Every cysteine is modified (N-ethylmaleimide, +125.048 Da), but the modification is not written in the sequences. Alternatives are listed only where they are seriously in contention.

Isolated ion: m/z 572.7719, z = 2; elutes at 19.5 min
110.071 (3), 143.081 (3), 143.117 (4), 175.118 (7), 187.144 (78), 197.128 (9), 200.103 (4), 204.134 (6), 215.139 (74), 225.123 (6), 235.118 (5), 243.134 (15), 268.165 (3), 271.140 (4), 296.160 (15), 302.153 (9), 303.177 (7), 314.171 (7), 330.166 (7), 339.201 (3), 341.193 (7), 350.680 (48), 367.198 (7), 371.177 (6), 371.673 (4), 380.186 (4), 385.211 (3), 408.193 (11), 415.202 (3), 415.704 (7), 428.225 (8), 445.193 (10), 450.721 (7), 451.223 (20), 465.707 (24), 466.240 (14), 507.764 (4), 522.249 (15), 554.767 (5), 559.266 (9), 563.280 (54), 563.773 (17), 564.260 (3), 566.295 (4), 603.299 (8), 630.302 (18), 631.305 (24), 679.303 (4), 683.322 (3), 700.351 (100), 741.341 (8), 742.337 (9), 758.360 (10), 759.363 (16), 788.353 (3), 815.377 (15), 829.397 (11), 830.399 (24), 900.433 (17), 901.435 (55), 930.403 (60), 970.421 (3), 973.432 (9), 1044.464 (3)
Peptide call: TLDDPHYQR (very high)
Modifications: none | Chemical formula: C49H73N15O17 | Calculated monoisotopic mass: 1143.5309 Da | Share of listed intensity explained: 54% | Backbone bonds with an ion: 8 of 8 | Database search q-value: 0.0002 | Residues the ladder does not order: none
Fragment annotation:
110.071 3 imm(H)
143.081 3 unassigned
143.117 4 unassigned
175.118 7 y1+
187.144 78 a2+
197.128 9 b2-H2O+
200.103 4 unassigned
204.134 6 unassigned
215.139 74 b2+
225.123 6 unassigned
235.118 5 internal PH
243.134 15 unassigned
268.165 3 unassigned
271.140 4 unassigned
296.160 15 unassigned
302.153 9 y4++
303.177 7 y2+
314.171 7 unassigned
330.166 7 b3+
339.201 3 unassigned
341.193 7 unassigned
350.680 48 y5++
367.198 7 unassigned
371.177 6 unassigned
371.673 4 unassigned
380.186 4 unassigned
385.211 3 unassigned
408.193 11 y6++
415.202 3 unassigned
415.704 7 unassigned
428.225 8 unassigned
445.193 10 b4+
450.721 7 unassigned
451.223 20 unassigned
465.707 24 y7++
466.240 14 y3+
507.764 4 unassigned
522.249 15 y8++
554.767 5 unassigned
559.266 9 unassigned
563.280 54 unassigned
563.773 17 unassigned
564.260 3 p-NH3++
566.295 4 unassigned
603.299 8 y4+
630.302 18 unassigned
631.305 24 unassigned
679.303 4 b6+
683.322 3 y5-NH3+
700.351 100 y5+
741.341 8 unassigned
742.337 9 unassigned
758.360 10 unassigned
759.363 16 unassigned
788.353 3 unassigned
815.377 15 y6+
829.397 11 unassigned
830.399 24 unassigned
900.433 17 unassigned
901.435 55 unassigned
930.403 60 y7+
970.421 3 b8+
973.432 9 unassigned
1044.464 3 unassigned
Likely also present: EIAAQAMSHGK, 2+, precursor 571.78. Ions: y2+ 204.13, b2+ 243.13, b3+ 314.17, y3+ 341.19, b4+ 385.21, y4+ 428.23, y5+ 559.27, y6+ 630.30, y7+ 758.36, y8+ 829.40, y9+ 900.43

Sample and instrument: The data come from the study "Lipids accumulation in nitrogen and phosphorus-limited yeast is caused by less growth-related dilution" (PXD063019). The study covers Yarrowia lipolytica and Rhodotorula toruloides. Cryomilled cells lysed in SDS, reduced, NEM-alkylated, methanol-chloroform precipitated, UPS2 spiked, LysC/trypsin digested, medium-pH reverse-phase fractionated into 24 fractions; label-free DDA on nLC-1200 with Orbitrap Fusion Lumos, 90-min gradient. The sample: strain: IFO0880; material: cells; method: label-free data-dependent acquisition, Orbitrap Fusion Lumos. Digest: trypsin. The technique used to fragment the peptides was HCD.